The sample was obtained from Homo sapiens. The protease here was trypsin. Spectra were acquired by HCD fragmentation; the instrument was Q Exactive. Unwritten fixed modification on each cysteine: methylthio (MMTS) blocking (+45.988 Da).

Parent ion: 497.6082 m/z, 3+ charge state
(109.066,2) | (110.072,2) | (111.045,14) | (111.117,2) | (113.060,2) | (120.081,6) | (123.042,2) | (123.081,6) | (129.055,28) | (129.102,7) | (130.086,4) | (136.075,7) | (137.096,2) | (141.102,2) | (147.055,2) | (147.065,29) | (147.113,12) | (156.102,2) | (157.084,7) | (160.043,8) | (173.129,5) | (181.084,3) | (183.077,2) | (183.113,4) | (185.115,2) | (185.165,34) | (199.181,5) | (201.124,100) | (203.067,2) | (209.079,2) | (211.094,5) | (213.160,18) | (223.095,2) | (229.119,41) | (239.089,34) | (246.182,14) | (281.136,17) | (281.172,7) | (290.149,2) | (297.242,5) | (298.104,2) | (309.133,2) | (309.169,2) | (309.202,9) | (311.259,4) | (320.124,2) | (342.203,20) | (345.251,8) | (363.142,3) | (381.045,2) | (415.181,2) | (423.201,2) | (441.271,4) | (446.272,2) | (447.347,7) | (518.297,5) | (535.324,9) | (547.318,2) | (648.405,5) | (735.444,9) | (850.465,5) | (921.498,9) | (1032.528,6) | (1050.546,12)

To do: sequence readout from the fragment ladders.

The precursor appears at m/z 497.6082 with charge 3+; its neutral mass is 1489.803 Da.

Stepping through the y ions from the C-terminus, beginning from water plus a proton (19.018):
y1 147.113: +128.095 = K
y2 246.182: +99.069 = V
y3 345.251: +99.069 = V
y4 535.324: +190.073 = W(+3.99)
y5 648.405: +113.081 = L/I
y6 735.444: +87.039 = S
y7 850.465: +115.021 = D
y8 921.498: +71.033 = A
y9 1050.546: +129.048 = E
Final y -> MH+: 440.26 = a gap, left open

b ladder (N-terminus first), start = proton (1.007):
b2 229.119: +228.112 = perhaps D + L/I, or E + V, or M + P (order unknown)
b3 342.203: +113.084 = L/I
b4 441.271: +99.068 = V

Together the steps give {228.112}LVEADSLW[+3.9949]VVK, with each open stretch written as its mass. Each L may be isoleucine.

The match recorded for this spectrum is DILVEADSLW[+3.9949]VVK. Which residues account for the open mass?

DI weighs 228.111, for the gap of 228.112.
Its calculated mass is 1489.803 Da, and the precursor gives 1489.803.

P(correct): 90%
Assigned peaks: a2 201.124, b2 229.119, internal-LV-CO 185.165, b3 342.203, internal-LV 213.160, y2 246.182, y1 147.113, y9 1050.546, y8 921.498, y4 535.324, y6 735.444, y3 345.251, y1-H2O 129.102, y9-H2O 1032.528, y3++ 173.129, y5 648.405, y7 850.465, y4-NH3 518.297, y1-NH3 130.086, b4 441.271, internal-W[+3.9949]V 290.149, internal-VEAD 415.181, internal-DS 203.067